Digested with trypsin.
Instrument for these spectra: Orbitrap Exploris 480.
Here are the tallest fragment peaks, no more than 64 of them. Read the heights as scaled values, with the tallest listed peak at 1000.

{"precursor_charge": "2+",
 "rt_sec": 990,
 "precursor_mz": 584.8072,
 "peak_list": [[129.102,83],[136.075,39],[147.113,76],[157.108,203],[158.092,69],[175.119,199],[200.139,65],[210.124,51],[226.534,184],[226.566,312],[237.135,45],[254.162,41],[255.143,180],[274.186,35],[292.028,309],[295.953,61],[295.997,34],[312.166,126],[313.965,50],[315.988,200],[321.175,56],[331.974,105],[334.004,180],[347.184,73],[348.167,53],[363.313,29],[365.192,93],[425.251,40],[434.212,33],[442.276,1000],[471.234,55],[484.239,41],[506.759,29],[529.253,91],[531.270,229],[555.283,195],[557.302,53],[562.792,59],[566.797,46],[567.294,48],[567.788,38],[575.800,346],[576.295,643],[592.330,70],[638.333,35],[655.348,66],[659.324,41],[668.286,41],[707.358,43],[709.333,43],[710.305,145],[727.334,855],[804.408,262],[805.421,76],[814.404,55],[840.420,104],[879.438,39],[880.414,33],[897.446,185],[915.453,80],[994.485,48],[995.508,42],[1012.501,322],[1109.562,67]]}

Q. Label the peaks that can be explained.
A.
ion	m/z
y1-H2O	157.108
y1-NH3	158.092
y1	175.119
b2-NH3	237.135
b2	254.162
y2-NH3	255.143
y3-NH3	312.166
y4-NH3	425.251
y4	442.276
y9++	506.759
y5	557.302
precursor-H2O++	575.800
precursor-NH3++	576.295
b6-H2O	709.333
b6-NH3	710.305
b6	727.334
y7	814.404
b7	840.420
b8-H2O	879.438
b8-NH3	880.414
b8	897.446
y8	915.453
b9	994.485
y9	1012.501

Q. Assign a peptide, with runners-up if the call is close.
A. RPTQEDLGPR
Confidence: high

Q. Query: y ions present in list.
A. y1, y4, y5, y7, y8 and y9.

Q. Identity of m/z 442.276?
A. mz=442.276; ion=y4; description=the last 4 residues (LGPR), charge 1+

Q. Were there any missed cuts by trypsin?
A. None were missed.